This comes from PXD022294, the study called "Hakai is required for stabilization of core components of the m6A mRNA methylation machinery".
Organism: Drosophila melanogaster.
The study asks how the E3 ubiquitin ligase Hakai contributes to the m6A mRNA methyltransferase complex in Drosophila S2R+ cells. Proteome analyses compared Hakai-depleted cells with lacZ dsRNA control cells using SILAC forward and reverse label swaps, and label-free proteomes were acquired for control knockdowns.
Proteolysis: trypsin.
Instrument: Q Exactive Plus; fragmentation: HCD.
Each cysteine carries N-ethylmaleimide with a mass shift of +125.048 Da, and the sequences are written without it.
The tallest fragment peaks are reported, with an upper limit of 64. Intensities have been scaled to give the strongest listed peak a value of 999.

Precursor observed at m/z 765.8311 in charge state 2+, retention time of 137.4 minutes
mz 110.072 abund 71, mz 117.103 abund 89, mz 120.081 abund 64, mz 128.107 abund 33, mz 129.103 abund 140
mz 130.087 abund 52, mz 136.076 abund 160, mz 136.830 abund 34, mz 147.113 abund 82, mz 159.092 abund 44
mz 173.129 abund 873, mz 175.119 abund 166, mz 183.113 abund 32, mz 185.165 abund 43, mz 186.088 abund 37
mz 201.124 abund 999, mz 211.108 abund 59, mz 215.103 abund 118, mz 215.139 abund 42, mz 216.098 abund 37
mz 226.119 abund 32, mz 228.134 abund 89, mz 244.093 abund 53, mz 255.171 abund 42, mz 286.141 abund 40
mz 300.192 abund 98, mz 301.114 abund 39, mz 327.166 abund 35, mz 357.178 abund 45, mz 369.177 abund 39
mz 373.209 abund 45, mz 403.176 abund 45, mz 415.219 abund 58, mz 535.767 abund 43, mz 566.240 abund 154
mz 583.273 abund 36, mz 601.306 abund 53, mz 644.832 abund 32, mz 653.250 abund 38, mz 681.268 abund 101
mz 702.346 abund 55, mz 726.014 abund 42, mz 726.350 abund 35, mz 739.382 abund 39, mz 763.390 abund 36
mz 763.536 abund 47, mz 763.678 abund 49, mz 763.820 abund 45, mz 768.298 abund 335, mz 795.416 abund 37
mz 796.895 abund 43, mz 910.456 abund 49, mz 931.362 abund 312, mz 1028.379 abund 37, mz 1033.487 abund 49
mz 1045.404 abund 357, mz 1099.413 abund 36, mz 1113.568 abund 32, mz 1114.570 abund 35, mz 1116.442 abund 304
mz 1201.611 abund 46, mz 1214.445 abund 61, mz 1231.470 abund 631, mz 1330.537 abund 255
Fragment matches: 175.119 y1 | 403.176 y2 | 566.240 y3 | 681.268 y4 | 768.298 y5 | 931.362 y6 | 1045.404 y7 | 1116.442 y8 | 1231.470 y9 | 1330.537 y10 | 201.124 b2 | 300.192 b3 | 415.219 b4 | 1028.379 y7-NH3 | 1099.413 y8-NH3 | 1214.445 y9-NH3 | 183.113 b2-H2O | 583.273 b6-NH3 | 173.129 a2 | 186.088 AN internal | 215.103 VD internal | 286.141 VDA internal | 301.114 DAN internal | 136.076 imm(Y)
Matches: {"SLVDANYSDYCR": "99%"}
Modifications: only the fixed ones
Monoisotopic mass: 1529.6457 Da
Precursor mass error: +1.3 ppm
Explained intensity: 73%
Bond coverage: 10 of 11
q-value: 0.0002
From protein: Protein transport protein Sec31A (Sec31, A0A0B4LEZ1)
Residues: 423-434